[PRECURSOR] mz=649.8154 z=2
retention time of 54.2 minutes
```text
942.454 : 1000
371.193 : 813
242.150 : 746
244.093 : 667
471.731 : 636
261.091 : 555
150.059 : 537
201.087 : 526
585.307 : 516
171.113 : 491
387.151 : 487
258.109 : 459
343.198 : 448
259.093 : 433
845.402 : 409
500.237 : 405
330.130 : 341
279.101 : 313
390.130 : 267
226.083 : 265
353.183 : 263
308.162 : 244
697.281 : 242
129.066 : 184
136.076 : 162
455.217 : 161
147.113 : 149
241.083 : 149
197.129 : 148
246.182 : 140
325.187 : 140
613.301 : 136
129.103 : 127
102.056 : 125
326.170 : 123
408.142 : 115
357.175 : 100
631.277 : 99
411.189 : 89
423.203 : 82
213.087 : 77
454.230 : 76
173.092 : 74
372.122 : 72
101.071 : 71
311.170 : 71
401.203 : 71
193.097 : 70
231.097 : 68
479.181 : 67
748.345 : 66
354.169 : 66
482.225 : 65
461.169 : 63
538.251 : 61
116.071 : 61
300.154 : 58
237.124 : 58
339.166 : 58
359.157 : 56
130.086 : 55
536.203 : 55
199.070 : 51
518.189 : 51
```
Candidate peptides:
1) ENLPPTGDNDVK	0.99
Modified residues: none | Elemental formula: C54H87N15O22 | Monoisotopic mass: 1297.6150 Da | Precursor mass error: +1.0 ppm | Share of listed intensity explained: 32% | Source protein: Crystallin zeta like 1 (CRYZL1, A0A8V0YEC1) | Location: 31-42 | Taxon: Gallus gallus | Measured neutral mass: 1297.616 Da | Residues whose order the peaks leave open: E1-N2, T6-D10
Fragment matches: 942.454 -> y9, 244.093 -> b2, 471.731 -> y9^2, 343.198 -> y3-18, 845.402 -> y8, 226.083 -> b2-18, 353.183 -> internal-PPTG, 147.113 -> y1, 246.182 -> y2, 325.187 -> internal-NLP, 129.103 -> y1-18, 102.056 -> a1, 357.175 -> b3, 423.203 -> y8^2, 454.230 -> b4, 748.345 -> y7, 339.166 -> b3-18, 130.086 -> y1-17

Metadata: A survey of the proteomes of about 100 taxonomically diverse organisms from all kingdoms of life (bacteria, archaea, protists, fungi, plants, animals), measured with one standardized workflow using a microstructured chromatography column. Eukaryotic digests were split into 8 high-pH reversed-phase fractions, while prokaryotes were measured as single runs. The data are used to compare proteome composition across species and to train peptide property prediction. Recorded for this sample: organism: Gallus gallus; fraction: high-pH fraction 7. Digest: trypsin. Instrument: Q Exactive (fragmentation by HCD).